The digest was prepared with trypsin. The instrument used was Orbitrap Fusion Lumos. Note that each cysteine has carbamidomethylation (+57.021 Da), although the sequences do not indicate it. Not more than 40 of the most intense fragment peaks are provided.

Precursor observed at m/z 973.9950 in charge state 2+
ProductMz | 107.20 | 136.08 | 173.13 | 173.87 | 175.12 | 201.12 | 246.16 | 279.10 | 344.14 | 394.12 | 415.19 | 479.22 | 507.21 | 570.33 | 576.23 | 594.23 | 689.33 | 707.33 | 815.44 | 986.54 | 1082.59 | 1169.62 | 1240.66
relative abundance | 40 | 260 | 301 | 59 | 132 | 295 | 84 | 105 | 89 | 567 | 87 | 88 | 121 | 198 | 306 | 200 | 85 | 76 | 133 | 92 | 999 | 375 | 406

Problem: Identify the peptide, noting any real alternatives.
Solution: SIYDDIASPGLGSTPLNAR, near certain

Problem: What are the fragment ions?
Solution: imm(Y) (136.08) | a2 (173.13) | y1 (175.12) | b2 (201.12) | y2 (246.16) | internal YD (279.10) | internal DDI (344.14) | internal YDD (394.12) | b4 (479.22) | internal IYDD (507.21) | y5 (570.33) | b5-H2O (576.23) | b5 (594.23) | b6 (707.33) | y8 (815.44) | y11 (1082.59) | y12 (1169.62) | y13 (1240.66)